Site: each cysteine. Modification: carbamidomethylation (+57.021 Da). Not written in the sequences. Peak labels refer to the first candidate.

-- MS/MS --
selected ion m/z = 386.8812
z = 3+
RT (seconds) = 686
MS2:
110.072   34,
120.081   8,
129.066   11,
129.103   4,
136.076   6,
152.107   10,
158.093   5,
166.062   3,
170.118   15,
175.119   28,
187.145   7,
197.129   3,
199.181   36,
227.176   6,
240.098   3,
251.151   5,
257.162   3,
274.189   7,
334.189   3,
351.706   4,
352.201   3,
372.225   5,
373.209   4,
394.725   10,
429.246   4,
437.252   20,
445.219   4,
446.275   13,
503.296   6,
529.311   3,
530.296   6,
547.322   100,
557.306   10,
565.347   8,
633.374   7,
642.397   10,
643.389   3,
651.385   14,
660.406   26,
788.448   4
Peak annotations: immonium H 110.072 | y1 175.119 | y3 437.252 | y4 651.385 | y5++ 394.725 | y4-H2O 633.374 | y2 274.189 | immonium Y 136.076 | y1-NH3 158.093 | y5 788.448 | b2-H2O 240.098 | y2-NH3 257.162
Suggested sequence: EQLHK[hydroxyisobutyryl]YVR
Estimated probability: 90%
Chemical formula: C52H83N15O15; Precursor mass error: +2.1 ppm; Matched intensity: 30%; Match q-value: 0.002; Taxon: Mus musculus; Neutral mass: 1157.622 Da

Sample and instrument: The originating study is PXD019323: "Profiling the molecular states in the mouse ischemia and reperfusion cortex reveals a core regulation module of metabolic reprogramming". Taxon: Mus musculus. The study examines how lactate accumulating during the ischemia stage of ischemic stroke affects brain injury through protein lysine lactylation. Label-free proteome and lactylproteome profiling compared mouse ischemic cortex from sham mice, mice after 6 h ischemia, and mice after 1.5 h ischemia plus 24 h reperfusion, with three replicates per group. Proteolysis: trypsin. The instrument was Q Exactive Plus, and the fragmentation method was HCD.